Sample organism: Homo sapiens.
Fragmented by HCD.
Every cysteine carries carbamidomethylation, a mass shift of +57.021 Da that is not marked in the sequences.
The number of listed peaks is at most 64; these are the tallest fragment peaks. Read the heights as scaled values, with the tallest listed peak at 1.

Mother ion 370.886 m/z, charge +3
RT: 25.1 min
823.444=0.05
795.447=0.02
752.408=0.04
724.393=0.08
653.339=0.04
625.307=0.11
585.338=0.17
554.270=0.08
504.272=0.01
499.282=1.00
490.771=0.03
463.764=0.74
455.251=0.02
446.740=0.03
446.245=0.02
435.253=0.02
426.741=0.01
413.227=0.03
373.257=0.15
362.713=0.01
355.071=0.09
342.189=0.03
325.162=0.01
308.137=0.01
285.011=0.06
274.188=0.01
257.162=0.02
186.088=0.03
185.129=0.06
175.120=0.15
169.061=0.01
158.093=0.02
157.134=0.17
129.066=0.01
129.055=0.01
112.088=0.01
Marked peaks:
175.120 y(1)
274.188 y(2)
373.257 y(3)
585.338 y(5)
435.253 y(7)^2
463.764 y(8)^2
499.282 y(9)^2
185.129 b(2)
158.093 y(1)-NH3
257.162 y(2)-NH3
362.713 y(6)-NH3^2
426.741 y(7)-NH3^2
455.251 y(8)-NH3^2
490.771 y(9)-NH3^2
157.134 a(2)
129.066 internal AG
186.088 internal GQ
342.189 internal GQR
413.227 internal AGQR
112.088 imm(R-NH3)
Likeliest peptide: LAGQRPDVVR
Assignment confidence: confident
Mods: none; Formula: C47H83N17O14; Monoisotopic mass: 1109.6305 Da; Bond coverage: 7 of 9; Protein match: Arylsulfatase I (ARSI, Q5FYB1); Residues: 477-486; Protein's organism: Homo sapiens; Residues the ladder does not order: Q4-R5, P6-D7